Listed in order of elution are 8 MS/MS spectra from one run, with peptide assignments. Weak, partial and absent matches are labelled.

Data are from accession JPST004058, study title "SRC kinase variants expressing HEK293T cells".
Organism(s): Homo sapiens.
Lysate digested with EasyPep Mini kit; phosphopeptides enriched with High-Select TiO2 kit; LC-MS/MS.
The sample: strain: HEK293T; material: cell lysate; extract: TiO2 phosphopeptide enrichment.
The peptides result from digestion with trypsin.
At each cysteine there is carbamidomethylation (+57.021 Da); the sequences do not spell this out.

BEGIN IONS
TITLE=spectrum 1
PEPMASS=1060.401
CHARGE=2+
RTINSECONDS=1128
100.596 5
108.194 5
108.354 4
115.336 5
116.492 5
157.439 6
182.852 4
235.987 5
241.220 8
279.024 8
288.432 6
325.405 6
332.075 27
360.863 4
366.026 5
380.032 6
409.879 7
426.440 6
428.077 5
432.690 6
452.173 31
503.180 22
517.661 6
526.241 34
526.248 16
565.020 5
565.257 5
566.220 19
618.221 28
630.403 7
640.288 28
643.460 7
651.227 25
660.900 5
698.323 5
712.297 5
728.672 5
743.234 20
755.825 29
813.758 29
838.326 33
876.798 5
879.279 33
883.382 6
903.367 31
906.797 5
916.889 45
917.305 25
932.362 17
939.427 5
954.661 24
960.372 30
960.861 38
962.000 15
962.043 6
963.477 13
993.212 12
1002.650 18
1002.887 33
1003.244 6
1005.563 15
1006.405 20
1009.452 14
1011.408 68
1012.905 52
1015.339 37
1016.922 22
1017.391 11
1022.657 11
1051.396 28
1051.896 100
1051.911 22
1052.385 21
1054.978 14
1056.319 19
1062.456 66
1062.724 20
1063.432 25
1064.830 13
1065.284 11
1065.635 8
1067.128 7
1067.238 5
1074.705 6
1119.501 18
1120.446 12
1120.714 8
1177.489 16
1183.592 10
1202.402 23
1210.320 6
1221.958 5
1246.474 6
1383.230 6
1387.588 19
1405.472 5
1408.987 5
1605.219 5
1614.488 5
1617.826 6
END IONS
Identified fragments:
| m/z | ion |
|---|---|
| 526.248 | y4+ |
| 640.288 | y5+ +N |
| 1062.456 | y9+ |
| 1387.588 | y14+ |
| 452.173 | b4+ |
| 566.220 | b5+ +N |
| 1202.402 | b13+ |
| 903.367 | b10-H3PO4+ |
| 960.372 | b11-H3PO4+ |
| 1017.391 | b12-H3PO4+ |
| 1011.408 | precursor-H3PO4++ |
| 1051.396 | precursor-H2O++ |
| 1051.896 | precursor-NH3++ |
Shortlist:
1. SNSYNS[Phospho]PGGGGGSDYNYESK, 55%
2. something unlisted, 45%

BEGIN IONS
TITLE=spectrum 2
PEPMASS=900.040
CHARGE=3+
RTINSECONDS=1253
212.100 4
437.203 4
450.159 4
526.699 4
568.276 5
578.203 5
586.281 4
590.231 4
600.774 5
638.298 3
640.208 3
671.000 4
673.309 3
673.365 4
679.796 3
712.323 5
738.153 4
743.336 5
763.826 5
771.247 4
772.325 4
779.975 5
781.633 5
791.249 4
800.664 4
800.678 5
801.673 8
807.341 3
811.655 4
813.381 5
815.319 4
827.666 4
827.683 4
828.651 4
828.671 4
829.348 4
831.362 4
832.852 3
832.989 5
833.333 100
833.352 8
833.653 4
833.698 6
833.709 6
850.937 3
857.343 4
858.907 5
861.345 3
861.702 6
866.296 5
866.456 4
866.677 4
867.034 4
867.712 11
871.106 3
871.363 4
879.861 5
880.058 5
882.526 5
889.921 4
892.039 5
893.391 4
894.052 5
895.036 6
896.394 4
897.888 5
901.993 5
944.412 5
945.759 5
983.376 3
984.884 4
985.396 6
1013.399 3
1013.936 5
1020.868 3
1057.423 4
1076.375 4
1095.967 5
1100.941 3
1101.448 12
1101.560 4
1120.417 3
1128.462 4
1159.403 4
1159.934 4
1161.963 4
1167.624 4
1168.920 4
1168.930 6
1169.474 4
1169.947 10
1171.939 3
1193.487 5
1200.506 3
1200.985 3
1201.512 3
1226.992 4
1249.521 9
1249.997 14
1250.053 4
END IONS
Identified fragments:
| m/z | ion |
|---|---|
| 831.362 | y9+ |
| 984.884 | y19++ |
| 1013.399 | y20++ +G |
| 1200.985 | y24++ |
| 833.333 | y25+++ +P |
| 586.281 | b6+ |
| 673.309 | b7+ +S |
| 568.276 | b6-H2O+ |
| 712.323 | b8-H2O+ |
| 894.052 | precursor-H2O+++ |
Shortlist:
1. SIPNSSSGPY[Phospho]GSQDSVHSSPEDGGGGR, 20%
2. SIPNSSSGPYGSQDS[Phospho]VHSSPEDGGGGR, 15%
3. SIPNSSSGPYGSQDSVHS[Phospho]SPEDGGGGR, 15%
4. SIPNSSSGPYGSQDSVHSS[Phospho]PEDGGGGR, 5%
5. something unlisted, 45%

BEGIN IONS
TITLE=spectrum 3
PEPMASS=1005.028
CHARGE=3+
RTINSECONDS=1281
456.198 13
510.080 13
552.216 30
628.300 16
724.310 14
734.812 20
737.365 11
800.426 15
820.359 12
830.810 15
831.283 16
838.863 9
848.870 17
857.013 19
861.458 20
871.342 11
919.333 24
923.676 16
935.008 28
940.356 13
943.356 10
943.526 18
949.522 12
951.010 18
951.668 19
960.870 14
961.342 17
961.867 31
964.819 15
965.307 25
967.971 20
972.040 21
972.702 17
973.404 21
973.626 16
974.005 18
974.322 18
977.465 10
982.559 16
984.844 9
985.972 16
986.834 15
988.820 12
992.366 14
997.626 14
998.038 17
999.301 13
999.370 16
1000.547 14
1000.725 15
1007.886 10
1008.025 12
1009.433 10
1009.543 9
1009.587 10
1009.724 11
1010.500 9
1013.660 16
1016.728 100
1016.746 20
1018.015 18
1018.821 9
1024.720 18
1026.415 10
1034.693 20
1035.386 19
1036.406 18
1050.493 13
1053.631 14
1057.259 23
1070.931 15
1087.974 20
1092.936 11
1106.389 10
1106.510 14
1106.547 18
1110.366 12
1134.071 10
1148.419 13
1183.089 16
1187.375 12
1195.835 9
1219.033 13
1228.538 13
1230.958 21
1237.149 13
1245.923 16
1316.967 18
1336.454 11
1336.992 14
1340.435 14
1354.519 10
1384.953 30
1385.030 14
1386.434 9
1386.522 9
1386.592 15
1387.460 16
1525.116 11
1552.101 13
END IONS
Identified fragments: none
Shortlist: unassigned

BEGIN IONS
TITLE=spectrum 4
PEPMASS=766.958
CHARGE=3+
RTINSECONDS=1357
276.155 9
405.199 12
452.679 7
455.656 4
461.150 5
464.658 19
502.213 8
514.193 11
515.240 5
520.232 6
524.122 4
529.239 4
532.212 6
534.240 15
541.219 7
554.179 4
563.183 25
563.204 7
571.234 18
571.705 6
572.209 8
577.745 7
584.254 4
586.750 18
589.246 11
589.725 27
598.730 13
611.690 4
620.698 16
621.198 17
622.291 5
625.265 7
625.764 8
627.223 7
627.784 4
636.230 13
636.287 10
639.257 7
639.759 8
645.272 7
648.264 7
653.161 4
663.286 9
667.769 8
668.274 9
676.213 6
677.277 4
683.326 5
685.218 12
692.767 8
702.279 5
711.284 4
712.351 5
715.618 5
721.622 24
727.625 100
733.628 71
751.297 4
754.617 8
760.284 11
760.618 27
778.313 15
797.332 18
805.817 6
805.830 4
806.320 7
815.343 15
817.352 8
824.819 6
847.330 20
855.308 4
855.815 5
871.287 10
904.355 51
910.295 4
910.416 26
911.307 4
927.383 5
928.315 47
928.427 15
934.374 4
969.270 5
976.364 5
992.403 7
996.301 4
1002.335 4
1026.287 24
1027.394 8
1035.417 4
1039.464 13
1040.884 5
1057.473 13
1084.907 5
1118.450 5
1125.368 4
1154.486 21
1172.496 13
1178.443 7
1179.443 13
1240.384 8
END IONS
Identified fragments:
| m/z | ion |
|---|---|
| 276.155 | y2+ +EK |
| 405.199 | y3+ +E |
| 534.240 | y4+ +E |
| 663.286 | y5+ +E |
| 645.272 | y5-H2O+ |
| 532.212 | y9-H3PO4++ |
| 1178.443 | y10-H3PO4+ |
| 589.725 | y10-H3PO4++ |
| 1027.394 | b20-H3PO4++ |
| 760.618 | precursor-H2O+++ |
| 1179.443 | y10-H3PO4+ M+1 |
Shortlist:
1. GKAESSNSSSSDDS[Phospho]SEEEEEK as its M+1 isotope, 20%
2. GKAESSNSSSSDDSS[Phospho]EEEEEK as its M+1 isotope, 15%
3. GKAES[Phospho]SNSSSSDDSSEEEEEK as its M+1 isotope, 5%
4. GKAESSNS[Phospho]SSSDDSSEEEEEK as its M+1 isotope, 5%
5. something unlisted, 55%

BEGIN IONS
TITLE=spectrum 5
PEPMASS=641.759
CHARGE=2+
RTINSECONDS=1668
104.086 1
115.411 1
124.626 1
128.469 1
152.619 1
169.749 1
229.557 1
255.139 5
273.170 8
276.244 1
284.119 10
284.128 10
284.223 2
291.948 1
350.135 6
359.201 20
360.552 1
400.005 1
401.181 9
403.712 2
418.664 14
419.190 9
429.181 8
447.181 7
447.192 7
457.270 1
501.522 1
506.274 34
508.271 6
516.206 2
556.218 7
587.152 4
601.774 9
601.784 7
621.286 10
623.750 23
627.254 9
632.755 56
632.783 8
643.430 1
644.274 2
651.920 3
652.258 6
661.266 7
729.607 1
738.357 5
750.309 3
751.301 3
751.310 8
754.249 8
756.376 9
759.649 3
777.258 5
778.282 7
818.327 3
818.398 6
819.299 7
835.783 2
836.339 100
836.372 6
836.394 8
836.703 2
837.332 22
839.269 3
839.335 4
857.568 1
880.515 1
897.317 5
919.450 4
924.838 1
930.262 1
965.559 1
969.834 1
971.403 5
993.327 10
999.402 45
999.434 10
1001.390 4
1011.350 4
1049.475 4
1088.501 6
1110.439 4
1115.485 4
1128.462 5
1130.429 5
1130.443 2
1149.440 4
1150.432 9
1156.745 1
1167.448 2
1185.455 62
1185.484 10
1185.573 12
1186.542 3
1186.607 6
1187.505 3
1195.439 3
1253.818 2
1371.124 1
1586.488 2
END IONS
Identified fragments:
| m/z | ion |
|---|---|
| 359.201 | y3+ +SPR |
| 506.274 | y4+ +F |
| 836.339 | y6+ +SY[Phospho] |
| 418.664 | y6++ |
| 999.402 | y7+ +Y |
| 1128.462 | y8+ +E |
| 1185.455 | y9+ +G |
| 284.128 | b3+ +PGE |
| 447.192 | b4+ +Y |
| 777.258 | b6+ +SY[Phospho] |
| 1011.350 | b8+ +FS |
| 818.327 | y6-H2O+ |
| 819.299 | y6-NH3+ |
| 1110.439 | y8-H2O+ |
| 556.218 | y8-NH3++ |
| 1167.448 | y9-H2O+ |
| 429.181 | b4-H2O+ |
| 516.206 | b5-H2O+ |
| 993.327 | b8-H2O+ |
| 632.755 | precursor-H2O++ |
| 350.135 | int GEY |
Shortlist:
1. PGEYSY[Phospho]FSPR, 99%
Modified residues: phosphorylation on Y6 | Calculated monoisotopic mass: 1281.5067 Da | Bonds covered: 7 of 9 | Organism: Homo sapiens

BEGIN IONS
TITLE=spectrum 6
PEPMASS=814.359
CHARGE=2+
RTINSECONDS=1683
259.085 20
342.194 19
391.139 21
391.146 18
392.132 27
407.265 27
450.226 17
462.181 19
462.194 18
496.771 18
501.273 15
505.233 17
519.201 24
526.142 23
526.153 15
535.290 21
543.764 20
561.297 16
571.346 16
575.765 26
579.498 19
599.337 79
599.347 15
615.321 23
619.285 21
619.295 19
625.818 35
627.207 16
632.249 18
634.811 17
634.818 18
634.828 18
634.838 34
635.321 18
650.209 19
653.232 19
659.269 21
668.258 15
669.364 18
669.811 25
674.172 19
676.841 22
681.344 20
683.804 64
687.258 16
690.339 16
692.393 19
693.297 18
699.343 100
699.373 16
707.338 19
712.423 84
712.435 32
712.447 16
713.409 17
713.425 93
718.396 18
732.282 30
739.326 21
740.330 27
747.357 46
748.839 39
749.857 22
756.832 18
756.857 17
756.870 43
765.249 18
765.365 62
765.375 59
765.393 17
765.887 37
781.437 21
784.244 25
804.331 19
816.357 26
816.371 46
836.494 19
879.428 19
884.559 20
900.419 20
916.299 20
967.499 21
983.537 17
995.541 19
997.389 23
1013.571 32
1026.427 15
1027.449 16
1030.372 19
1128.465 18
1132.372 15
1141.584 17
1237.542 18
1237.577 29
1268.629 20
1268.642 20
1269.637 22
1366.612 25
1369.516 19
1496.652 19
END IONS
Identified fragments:
| m/z | ion |
|---|---|
| 391.146 | y3+ +EEN |
| 462.181 | y4+ +A |
| 519.201 | y5+ +G |
| 916.299 | y8+ +S[Phospho]TE |
| 1128.465 | y10+ +VL |
| 599.337 | b5+ |
| 712.423 | b6+ +L |
| 879.428 | b7+ +S[Phospho] |
| 1237.577 | b11+ |
| 619.285 | b11++ |
| 1366.612 | b12+ +E |
| 683.804 | b12++ |
| 732.282 | y7-NH3+ |
| 1369.516 | y12-NH3+ |
| 781.437 | b7-H3PO4+ |
| 1268.642 | b12-H3PO4+ |
| 634.818 | b12-H3PO4++ |
| 699.343 | b13-H3PO4++ |
| 739.326 | b13-H2O++ |
| 571.346 | a5+ |
| 765.375 | precursor-H3PO4++ |
| 635.321 | b12-H3PO4++ M+1 |
| 1269.637 | b12-H3PO4+ M+1 |
Shortlist:
1. KLEEVLS[Phospho]TEGAEEN, 90%
2. KLEEVLST[Phospho]EGAEEN, 5%
Modified residues: phosphorylation on S7 | Calculated monoisotopic mass: 1626.7026 Da | Bonds covered: 8 of 13 | Organism: Homo sapiens

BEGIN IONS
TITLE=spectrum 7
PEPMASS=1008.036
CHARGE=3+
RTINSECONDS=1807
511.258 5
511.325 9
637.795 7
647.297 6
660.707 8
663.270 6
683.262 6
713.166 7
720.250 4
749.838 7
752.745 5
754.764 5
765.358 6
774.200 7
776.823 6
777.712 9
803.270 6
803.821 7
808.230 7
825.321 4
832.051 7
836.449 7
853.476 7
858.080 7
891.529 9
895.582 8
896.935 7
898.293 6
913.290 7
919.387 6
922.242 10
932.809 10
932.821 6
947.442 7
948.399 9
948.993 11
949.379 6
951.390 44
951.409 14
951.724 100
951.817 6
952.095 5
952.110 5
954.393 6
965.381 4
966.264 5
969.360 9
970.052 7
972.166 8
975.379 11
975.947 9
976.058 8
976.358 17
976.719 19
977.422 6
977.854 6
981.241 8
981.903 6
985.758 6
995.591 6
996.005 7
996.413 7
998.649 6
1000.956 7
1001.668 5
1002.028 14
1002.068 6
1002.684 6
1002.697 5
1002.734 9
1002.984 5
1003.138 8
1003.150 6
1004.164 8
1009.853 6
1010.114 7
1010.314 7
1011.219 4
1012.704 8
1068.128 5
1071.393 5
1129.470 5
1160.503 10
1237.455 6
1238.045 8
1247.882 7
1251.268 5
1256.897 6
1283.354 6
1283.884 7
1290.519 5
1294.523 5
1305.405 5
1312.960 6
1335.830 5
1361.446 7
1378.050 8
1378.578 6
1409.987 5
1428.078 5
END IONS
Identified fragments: none
Shortlist: unassigned

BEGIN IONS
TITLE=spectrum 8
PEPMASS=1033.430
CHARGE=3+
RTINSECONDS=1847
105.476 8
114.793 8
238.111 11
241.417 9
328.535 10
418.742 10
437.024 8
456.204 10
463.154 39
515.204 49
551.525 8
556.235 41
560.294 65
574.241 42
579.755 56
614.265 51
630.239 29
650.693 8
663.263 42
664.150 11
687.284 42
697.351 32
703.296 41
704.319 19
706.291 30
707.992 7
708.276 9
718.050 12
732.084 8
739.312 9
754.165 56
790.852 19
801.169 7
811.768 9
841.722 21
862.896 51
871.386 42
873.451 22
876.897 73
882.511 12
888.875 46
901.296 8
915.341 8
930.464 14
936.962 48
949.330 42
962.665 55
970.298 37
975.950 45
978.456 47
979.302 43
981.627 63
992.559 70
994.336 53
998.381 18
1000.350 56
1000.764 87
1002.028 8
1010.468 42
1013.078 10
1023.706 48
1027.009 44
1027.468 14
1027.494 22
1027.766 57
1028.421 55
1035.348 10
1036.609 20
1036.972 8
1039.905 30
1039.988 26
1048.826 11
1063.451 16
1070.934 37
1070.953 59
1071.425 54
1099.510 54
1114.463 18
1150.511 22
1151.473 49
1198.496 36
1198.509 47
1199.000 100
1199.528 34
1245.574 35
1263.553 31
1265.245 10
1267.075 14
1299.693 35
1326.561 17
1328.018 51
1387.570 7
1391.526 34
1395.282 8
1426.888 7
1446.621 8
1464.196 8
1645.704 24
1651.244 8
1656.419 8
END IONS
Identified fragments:
| m/z | ion |
|---|---|
| 579.755 | y9++ |
| 663.263 | y10++ +S[Phospho] |
| 1070.934 | y17++ |
| 1114.463 | y18++ +S |
| 1198.496 | y20++ +PA |
| 574.241 | b6+ |
| 703.296 | b7+ +E |
| 871.386 | b9+ +PA |
| 1645.704 | b16+ |
| 614.265 | y10-H3PO4++ |
| 790.852 | y13-H3PO4++ |
| 1446.621 | y25-H2O++ |
| 556.235 | b6-H2O+ |
| 1000.764 | precursor-H3PO4+++ |
| 1027.766 | precursor-NH3+++ |
| 1199.000 | y20++ M+1 |
Shortlist:
1. TSADAQEPASPVVS[Phospho]PQQS[Phospho]PPTS[Phospho]PHTWR, 45%
2. TSADAQEPASPVVS[Phospho]PQQS[Phospho]PPTSPHT[Phospho]WR, 5%
3. something unlisted, 50%